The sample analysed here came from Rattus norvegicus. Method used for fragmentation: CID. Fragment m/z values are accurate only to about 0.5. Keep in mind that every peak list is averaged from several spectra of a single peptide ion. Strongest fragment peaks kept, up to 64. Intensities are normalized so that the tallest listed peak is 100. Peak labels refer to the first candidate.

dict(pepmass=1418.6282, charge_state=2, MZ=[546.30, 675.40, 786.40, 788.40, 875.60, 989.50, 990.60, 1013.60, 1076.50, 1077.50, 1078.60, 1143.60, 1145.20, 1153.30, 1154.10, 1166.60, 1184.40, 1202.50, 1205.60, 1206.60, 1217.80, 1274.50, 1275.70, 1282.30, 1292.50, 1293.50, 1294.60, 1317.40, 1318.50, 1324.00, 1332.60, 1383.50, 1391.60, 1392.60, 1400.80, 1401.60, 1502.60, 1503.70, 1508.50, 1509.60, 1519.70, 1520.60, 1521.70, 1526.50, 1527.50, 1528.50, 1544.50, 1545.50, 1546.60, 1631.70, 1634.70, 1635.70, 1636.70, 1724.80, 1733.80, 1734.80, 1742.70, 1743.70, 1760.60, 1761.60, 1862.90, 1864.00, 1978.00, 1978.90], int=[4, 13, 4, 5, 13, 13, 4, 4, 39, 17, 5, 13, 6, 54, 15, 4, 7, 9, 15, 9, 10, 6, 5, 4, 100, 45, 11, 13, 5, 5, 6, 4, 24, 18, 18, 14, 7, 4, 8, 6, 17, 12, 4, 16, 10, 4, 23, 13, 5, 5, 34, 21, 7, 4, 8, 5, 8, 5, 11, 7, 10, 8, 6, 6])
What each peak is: 546.30 is y4, 675.40 is y5 +E, 788.40 is y6 +I, 875.60 is y7 +S, 989.50 is y8 +N, 1076.50 is y9 +S, 1205.60 is y10 +E, 1292.50 is y11 +S, 1391.60 is y12 +V, 1519.70 is y13 +Q, 1634.70 is y14 +D, 1733.80 is y15 +V, 1862.90 is y16 +E, 1978.00 is y17 +D, 1153.30 is y20^2+ +PET, 1217.80 is y21^2+ +E, 1282.30 is y22^2+ +E, 1332.60 is y23^2+ +T, 1202.50 is b11, 1317.40 is b12 +D, 1544.50 is b14 +QV, 1631.70 is b15 +S, 1760.60 is b16 +E, 1274.50 is y11-18, 1502.60 is y13-17, 1184.40 is b11-18, 1526.50 is b14-18, 1742.70 is b16-18, 990.60 is y8 isotope, 1077.50 is y9 isotope, 1206.60 is y10 isotope, 1275.70 is y11-18 isotope, 1293.50 is y11 isotope, 1318.50 is b12 isotope, 1392.60 is y12 isotope, 1503.70 is y13-17 isotope, 1520.60 is y13 isotope, 1527.50 is b14-18 isotope, 1545.50 is b14 isotope, 1635.70 is y14 isotope, 1734.80 is y15 isotope, 1761.60 is b16 isotope, 1864.00 is y16 isotope, 1978.90 is y17 isotope
First choice: ATTEEPETDEVDQVSESNSIEELER 99%
Theoretical neutral mass: 2835.2418 Da
Intensity explained: 82%
Bonds covered: 18 of 24
Protein match: STE20-like serine/threonine-protein kinase (Slk, O08815)
Protein positions: 631-655
Order not shown by the fragments: A1-T2, P6-T8, E22-R25